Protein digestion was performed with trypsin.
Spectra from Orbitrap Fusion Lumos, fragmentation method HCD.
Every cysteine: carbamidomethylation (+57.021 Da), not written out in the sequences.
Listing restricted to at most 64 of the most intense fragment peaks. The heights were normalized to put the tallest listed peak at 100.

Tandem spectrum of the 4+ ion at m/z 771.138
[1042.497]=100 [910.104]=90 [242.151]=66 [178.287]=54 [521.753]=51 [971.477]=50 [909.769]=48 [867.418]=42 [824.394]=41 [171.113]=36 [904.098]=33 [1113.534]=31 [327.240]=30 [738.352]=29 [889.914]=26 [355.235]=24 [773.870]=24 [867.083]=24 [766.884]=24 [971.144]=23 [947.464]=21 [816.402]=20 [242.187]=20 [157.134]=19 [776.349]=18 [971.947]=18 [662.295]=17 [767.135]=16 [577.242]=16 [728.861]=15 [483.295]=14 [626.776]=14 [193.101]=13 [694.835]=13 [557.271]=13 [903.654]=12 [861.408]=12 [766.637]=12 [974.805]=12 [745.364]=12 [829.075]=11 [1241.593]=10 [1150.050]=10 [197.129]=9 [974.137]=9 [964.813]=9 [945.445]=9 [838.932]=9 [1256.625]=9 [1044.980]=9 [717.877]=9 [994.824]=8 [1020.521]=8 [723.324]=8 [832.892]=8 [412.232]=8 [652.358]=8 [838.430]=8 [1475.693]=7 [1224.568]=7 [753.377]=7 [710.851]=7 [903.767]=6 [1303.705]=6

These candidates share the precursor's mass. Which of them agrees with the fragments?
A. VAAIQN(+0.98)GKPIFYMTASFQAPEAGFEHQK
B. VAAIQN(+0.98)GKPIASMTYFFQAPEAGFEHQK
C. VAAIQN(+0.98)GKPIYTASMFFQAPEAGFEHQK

VAAIQN(+0.98)GKPIFYMTASFQAPEAGFEHQK, listed as A.

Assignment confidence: high
What each peak is: y3 = 412.232; y6 = 745.364; y7 = 816.402; y8 = 945.445; y9 = 1042.497; y9 2+ = 521.753; y10 = 1113.534; y10 2+ = 557.271; y11 = 1241.593; y12 2+ = 694.835; y13 = 1475.693; y13 2+ = 738.352; y14 2+ = 773.870; y15 2+ = 824.394; y16 2+ = 889.914; y18 2+ = 1044.980; y20 2+ = 1150.050; y23 3+ = 867.083; y24 3+ = 909.769; y25 3+ = 947.464; y25 4+ = 710.851; y26 3+ = 971.144; y27 3+ = 994.824; b2 = 171.113; b3 = 242.151; b4 = 355.235; b5 = 483.295; b12 = 1303.705; b12 2+ = 652.358; b13 2+ = 717.877; b19 2+ = 1020.521; y11-NH3 = 1224.568; b16-H2O 2+ = 838.430; a4 = 327.240; p-H2O 4+ = 766.637; p-NH3 4+ = 766.884; p-NH3 4+ iso1 = 767.135; b16-H2O 2+ iso1 = 838.932; y23 3+ iso1 = 867.418; y24 3+ iso1 = 910.104; y26 3+ iso1 = 971.477